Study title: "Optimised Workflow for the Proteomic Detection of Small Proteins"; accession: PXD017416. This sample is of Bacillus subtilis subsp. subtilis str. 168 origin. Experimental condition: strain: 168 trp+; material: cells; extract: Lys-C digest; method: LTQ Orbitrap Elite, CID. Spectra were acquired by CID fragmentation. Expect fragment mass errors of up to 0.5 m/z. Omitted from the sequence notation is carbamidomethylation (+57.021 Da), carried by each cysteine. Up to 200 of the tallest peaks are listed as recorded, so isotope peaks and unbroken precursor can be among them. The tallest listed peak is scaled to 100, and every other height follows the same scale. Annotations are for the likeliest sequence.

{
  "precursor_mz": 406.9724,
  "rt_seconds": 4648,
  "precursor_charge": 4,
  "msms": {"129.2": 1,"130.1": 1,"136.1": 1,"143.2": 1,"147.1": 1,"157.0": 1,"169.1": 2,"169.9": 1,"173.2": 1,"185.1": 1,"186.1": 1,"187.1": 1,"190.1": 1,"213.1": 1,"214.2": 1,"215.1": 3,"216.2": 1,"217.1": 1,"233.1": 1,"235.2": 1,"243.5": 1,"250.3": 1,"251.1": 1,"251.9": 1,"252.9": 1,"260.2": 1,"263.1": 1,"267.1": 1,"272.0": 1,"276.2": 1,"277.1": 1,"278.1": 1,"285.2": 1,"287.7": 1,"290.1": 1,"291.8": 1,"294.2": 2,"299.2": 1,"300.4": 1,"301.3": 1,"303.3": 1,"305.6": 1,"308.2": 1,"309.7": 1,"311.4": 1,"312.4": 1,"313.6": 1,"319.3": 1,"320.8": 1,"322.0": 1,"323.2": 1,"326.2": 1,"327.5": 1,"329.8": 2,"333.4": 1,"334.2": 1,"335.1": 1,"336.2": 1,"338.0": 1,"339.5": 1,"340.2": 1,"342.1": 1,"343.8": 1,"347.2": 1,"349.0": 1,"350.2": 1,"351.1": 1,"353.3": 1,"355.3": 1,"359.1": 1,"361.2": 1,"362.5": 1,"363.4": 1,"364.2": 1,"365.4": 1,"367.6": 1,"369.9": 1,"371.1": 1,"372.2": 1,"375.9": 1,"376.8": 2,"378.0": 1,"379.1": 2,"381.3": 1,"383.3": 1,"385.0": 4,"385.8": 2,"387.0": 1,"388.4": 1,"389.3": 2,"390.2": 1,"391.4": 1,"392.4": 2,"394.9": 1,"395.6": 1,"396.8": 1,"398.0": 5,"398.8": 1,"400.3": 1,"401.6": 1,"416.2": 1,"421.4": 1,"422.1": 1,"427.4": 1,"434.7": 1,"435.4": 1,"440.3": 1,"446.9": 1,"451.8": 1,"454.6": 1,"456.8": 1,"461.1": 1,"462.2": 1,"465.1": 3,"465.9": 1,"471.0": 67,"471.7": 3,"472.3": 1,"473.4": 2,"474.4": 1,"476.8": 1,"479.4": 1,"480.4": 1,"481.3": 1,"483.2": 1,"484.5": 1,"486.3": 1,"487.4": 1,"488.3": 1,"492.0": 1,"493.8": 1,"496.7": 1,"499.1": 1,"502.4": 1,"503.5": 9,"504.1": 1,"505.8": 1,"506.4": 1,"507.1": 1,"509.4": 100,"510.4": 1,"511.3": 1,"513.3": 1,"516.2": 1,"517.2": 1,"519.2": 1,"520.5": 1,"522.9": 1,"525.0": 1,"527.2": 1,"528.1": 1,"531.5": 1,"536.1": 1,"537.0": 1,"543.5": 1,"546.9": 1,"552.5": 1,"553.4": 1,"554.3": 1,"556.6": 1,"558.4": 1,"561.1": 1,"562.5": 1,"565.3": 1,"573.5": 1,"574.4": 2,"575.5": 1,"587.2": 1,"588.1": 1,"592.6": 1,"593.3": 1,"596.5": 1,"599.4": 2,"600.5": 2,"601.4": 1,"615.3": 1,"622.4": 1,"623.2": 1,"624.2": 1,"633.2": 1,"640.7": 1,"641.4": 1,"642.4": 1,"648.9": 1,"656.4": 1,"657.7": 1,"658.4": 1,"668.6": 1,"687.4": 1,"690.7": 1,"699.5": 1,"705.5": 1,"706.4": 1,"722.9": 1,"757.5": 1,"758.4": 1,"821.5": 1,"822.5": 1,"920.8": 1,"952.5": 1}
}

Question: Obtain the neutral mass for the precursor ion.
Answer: 1623.860 Da, found by subtracting 1.00728 from the m/z and multiplying the difference by 4.

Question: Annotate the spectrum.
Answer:
y13+++	509.4
y13-H2O+++	503.5
b2+	215.1
y5+	574.4
y5+ isotope	575.5

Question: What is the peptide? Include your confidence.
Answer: VDMRLAAYMTGIRK (confidence 99%)

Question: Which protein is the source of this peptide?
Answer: Catabolic NAD-specific glutamate dehydrogenase RocG (rocG, P39633), residues 400 to 413.

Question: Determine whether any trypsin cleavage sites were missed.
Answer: Yes: after R4 and R13 (2 in all).

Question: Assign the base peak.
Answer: Peak at m/z 509.4, assigned y13+++: the last 13 residues (DMRLAAYMTGIRK), charge 3+.